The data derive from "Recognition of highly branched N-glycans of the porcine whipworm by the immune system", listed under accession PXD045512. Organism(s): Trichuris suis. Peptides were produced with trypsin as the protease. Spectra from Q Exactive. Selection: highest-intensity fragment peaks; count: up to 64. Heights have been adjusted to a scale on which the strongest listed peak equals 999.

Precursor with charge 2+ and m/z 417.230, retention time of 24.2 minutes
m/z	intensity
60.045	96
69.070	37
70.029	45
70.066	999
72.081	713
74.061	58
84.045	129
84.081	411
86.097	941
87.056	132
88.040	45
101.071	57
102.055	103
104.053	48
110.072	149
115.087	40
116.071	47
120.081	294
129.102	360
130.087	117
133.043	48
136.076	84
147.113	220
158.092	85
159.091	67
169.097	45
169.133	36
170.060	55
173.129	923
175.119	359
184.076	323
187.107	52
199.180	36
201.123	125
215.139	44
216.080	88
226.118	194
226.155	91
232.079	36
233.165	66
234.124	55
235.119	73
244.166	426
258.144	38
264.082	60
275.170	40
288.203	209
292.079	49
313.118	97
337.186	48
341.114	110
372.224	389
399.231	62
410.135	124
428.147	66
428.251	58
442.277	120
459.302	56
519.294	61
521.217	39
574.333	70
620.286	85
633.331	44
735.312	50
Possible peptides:
1. SLNFPQK (very strong, 99%)
Modified residues: none
Elemental formula: C38H60N10O11
Calculated mass: 832.4443 Da
Cleavages seen: 5 of 6
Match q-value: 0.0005
Organism: Trichuris suis
Fragment matches: 60.045 -> a1, 70.066 -> imm P, 84.045 -> imm Q-NH3, 84.081 -> imm K-NH3, 86.097 -> imm L/I, 87.056 -> imm N, 101.071 -> imm Q, 120.081 -> imm F, 129.102 -> y1-H2O, 130.087 -> y1-NH3, 147.113 -> y1, 173.129 -> a2, 201.123 -> b2, 226.118 -> internal-PQ, 258.144 -> y2-NH3, 275.170 -> y2, 372.224 -> y3, 519.294 -> y4, 633.331 -> y5